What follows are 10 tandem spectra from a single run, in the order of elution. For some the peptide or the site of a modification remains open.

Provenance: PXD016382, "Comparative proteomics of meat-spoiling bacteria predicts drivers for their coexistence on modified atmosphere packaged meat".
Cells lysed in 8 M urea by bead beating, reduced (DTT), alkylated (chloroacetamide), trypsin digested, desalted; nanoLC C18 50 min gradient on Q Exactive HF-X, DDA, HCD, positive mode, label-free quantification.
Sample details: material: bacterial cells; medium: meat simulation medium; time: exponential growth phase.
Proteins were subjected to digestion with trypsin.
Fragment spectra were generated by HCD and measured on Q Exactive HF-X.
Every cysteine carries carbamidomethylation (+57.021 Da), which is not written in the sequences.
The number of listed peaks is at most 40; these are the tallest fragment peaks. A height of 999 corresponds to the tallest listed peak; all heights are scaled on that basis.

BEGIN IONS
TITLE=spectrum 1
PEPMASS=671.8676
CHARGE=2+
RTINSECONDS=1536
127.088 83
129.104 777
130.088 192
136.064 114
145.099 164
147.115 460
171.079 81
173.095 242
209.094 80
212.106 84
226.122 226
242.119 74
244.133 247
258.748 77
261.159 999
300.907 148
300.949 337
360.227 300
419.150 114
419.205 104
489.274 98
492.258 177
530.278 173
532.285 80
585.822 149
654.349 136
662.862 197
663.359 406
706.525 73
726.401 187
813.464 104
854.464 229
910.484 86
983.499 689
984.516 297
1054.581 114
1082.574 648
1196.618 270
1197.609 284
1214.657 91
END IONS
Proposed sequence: ATGSGRPVQEVNK, probability 99%
Theoretical neutral mass: 1341.7001 Da; Matched intensity: 74%; Bonds covered: 7 of 12; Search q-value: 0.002; Organism: Brochothrix thermosphacta
Annotated peaks:
mz,ion
147.115,y1
261.159,y2
360.227,y3
489.274,y4
813.464,y7
585.822,y11 2+
173.095,b2
530.278,b6
726.401,b8
854.464,b9
983.499,b10
492.258,b10 2+
1082.574,b11
1196.618,b12
129.104,y1-H2O
130.088,y1-NH3
244.133,y2-NH3
212.106,b3-H2O
145.099,a2
1054.581,a11
662.862,p-H2O 2+
663.359,p-NH3 2+

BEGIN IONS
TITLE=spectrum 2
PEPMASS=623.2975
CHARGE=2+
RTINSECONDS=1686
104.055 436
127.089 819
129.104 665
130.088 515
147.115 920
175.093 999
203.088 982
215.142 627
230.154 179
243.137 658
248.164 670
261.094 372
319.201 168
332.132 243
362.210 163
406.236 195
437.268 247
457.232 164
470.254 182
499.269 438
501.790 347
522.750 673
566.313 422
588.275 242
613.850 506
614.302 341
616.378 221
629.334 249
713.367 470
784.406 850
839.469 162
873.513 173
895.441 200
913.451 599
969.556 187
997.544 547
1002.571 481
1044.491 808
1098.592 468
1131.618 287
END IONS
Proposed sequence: DATGTCGIGHTR, probability 60%; else other, probability 40%
Annotated peaks:
mz,ion
470.254,y4
566.313,y5-NH3

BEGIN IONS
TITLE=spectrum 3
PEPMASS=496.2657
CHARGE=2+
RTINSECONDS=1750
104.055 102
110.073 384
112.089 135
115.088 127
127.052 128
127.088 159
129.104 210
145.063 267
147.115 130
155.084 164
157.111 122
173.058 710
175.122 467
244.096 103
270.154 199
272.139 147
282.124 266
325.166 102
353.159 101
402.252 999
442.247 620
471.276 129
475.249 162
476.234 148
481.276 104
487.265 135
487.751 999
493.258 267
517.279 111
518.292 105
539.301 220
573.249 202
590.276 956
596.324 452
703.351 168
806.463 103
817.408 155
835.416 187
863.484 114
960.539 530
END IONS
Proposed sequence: RGFNN[Deamidated]INR, probability 99%
Theoretical neutral mass: 990.4995 Da; Matched intensity: 43%; Bonds covered: 4 of 7; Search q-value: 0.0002; Organism: Brochothrix thermosphacta
Annotated peaks:
mz,ion
175.122,y1
402.252,y3
517.279,y4
835.416,y7
475.249,b4
590.276,b5
817.408,b7
157.111,y1-H2O
272.139,y2-NH3
573.249,b5-NH3
487.751,p-NH3 2+
112.089,immonium R-NH3

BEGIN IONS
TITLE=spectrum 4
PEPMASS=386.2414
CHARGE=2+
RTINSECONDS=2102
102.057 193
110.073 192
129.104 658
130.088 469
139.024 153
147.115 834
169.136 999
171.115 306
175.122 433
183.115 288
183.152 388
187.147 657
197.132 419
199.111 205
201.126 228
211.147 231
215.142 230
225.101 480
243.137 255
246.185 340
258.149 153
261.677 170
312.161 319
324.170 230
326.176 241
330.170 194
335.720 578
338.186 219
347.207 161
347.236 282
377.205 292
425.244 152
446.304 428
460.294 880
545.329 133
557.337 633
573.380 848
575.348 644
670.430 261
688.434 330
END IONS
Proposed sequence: T[Dehydrated]LEVTVK, probability 80%; else TLE[Dehydrated]VTVK, probability 10%
Organism: Brochothrix thermosphacta
Annotated peaks, taking the likeliest candidate:
mz,ion
147.115,y1
246.185,y2
347.236,y3
446.304,y4
575.348,y5
688.434,y6
197.132,b2
326.176,b3
425.244,b4
129.104,y1-H2O
130.088,y1-NH3
215.142,y4-NH3 2+
557.337,y5-H2O
670.430,y6-H2O
169.136,a2
312.161,int. EVT-H2O
330.170,int. EVT
102.057,immonium E

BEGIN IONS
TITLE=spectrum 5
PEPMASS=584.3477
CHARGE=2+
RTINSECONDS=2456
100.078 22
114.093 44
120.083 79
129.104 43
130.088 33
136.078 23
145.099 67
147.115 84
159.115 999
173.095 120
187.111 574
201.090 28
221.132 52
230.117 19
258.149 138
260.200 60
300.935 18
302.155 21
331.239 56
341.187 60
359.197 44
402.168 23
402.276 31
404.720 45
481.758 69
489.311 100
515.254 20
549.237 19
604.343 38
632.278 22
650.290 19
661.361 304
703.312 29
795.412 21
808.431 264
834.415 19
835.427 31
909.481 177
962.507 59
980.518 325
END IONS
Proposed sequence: TGGHTEVLLLK, probability 50%; else other, probability 50%
Annotated peaks:
mz,ion
147.115,y1
260.200,y2
795.412,b8
130.088,y1-NH3

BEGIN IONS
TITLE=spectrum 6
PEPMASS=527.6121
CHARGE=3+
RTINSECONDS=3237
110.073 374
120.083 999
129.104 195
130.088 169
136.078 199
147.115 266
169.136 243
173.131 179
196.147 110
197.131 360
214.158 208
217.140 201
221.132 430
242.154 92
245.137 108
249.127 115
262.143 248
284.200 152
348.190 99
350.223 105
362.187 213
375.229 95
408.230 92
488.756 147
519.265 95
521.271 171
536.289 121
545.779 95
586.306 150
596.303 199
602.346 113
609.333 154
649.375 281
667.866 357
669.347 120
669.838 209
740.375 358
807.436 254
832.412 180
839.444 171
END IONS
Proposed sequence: QLFTNHVMSFLDK picked at isotope +1, probability 99%
Theoretical neutral mass: 1578.7864 Da; Matched intensity: 60%; Bonds covered: 10 of 12; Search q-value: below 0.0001
Annotated peaks:
mz,ion
147.115,y1
262.143,y2
375.229,y3
609.333,y5
740.375,y6
839.444,y7
488.756,y8 2+
545.779,y9 2+
596.303,y10 2+
669.838,y11 2+
242.154,b2
129.104,y1-H2O
130.088,y1-NH3
586.306,b5-H2O
362.187,b6-H2O 2+
214.158,a2
521.271,p-H2O 3+
221.132,int. FT-CO
249.127,int. FT
110.073,immonium H
120.083,immonium F

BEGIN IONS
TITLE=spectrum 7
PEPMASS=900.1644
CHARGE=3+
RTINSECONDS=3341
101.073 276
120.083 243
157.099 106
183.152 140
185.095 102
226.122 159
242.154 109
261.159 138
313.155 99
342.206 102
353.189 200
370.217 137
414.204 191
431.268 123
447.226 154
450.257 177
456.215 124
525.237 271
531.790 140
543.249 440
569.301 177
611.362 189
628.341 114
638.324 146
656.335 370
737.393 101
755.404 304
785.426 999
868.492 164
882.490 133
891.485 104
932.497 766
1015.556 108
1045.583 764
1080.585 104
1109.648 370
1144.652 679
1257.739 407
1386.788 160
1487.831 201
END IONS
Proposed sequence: QIQIQPGDTVVFSSSPIPGNTVGINK picked at isotope +2, probability 90%
Theoretical neutral mass: 2695.4181 Da; Matched intensity: 34%; Bonds covered: 8 of 25; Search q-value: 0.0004; Organism: Brochothrix thermosphacta
Annotated peaks:
mz,ion
261.159,y2
431.268,y4
450.257,y9 2+
1109.648,y11
242.154,b2
370.217,b3
611.362,b5
1080.585,b10
785.426,y8-NH3
882.490,y9-NH3
353.189,b3-NH3
101.073,a1
569.301,int. PGDTVV
120.083,immonium F

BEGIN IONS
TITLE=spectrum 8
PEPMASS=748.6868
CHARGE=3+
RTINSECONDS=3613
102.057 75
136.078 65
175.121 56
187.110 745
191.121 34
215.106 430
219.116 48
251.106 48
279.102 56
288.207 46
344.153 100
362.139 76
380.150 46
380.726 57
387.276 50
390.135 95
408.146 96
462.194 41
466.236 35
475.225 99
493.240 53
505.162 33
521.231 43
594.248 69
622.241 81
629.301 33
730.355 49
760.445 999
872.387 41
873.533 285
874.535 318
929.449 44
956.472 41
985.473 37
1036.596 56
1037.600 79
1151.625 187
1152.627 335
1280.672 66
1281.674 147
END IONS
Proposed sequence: TEELHDFIEEAAQTYGFDK picked at isotope +1, probability 90%
Theoretical neutral mass: 2242.0066 Da; Matched intensity: 8%; Bonds covered: 6 of 18; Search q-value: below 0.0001; Organism: Brochothrix thermosphacta
Annotated peaks:
mz,ion
466.236,y4
629.301,y5
730.355,y6
929.449,y8
872.387,b7
985.473,b8
493.240,b8 2+
102.057,immonium E
136.078,immonium Y

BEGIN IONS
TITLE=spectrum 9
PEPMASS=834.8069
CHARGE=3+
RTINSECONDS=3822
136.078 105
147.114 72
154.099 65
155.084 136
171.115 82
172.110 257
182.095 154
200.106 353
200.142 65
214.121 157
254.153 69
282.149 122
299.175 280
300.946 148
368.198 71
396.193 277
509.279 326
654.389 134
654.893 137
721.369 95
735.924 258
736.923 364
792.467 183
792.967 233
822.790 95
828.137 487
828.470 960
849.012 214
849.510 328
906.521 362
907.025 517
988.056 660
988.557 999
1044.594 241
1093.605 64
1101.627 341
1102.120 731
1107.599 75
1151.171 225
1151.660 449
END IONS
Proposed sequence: QAVNLYDLLYGTIRPVQPLNGR picked at isotope +2, probability 75%; else QAVN[Deamidated]LYDLLYGTIRPVQPLNGR picked at isotope +1, probability 10%
Organism: Brochothrix thermosphacta
Annotated peaks, taking the likeliest candidate:
mz,ion
654.389,y12 2+
735.924,y13 2+
792.467,y14 2+
849.012,y15 2+
906.521,y16 2+
988.056,y17 2+
1044.594,y18 2+
1101.627,y19 2+
1151.171,y20 2+
200.106,b2
299.175,b3
182.095,b2-H2O
282.149,b3-NH3
396.193,b4-NH3
509.279,b5-NH3
172.110,a2
828.137,p-H2O 3+
828.470,p-NH3 3+
171.115,int. AV
214.121,int. VN
136.078,immonium Y
654.893,y12 2+ M+1
792.967,y14 2+ M+1
849.510,y15 2+ M+1
907.025,y16 2+ M+1
988.557,y17 2+ M+1
1102.120,y19 2+ M+1

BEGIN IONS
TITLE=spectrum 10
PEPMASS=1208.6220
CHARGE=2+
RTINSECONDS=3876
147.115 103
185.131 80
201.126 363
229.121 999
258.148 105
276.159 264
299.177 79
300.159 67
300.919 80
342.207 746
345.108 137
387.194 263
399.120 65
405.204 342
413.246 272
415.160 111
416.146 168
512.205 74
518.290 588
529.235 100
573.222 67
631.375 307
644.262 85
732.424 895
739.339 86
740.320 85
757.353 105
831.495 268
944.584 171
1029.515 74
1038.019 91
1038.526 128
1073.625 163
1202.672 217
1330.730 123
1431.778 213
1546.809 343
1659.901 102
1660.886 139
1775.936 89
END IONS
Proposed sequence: DLIAN[Deamidated]NDIDTQEELVTLLEEK, probability 60%; else DLIANN[Deamidated]DIDTQEELVTLLEEK, probability 35%
Organism: Brochothrix thermosphacta
Annotated peaks, taking the likeliest candidate:
mz,ion
147.115,y1
276.159,y2
405.204,y3
518.290,y4
631.375,y5
732.424,y6
831.495,y7
944.584,y8
1073.625,y9
1202.672,y10
1330.730,y11
1431.778,y12
1546.809,y13
1659.901,y14
1038.019,y18 2+
229.121,b2
342.207,b3
413.246,b4
757.353,b7
258.148,y2-H2O
387.194,y3-H2O
1029.515,y18-NH3 2+
739.339,b7-H2O
740.320,b7-NH3
201.126,a2
185.131,int. IA
300.159,int. IAN[Deamidated]
345.108,int. N[Deamidated]ND
416.146,int. AN[Deamidated]ND
1038.526,y18 2+ M+1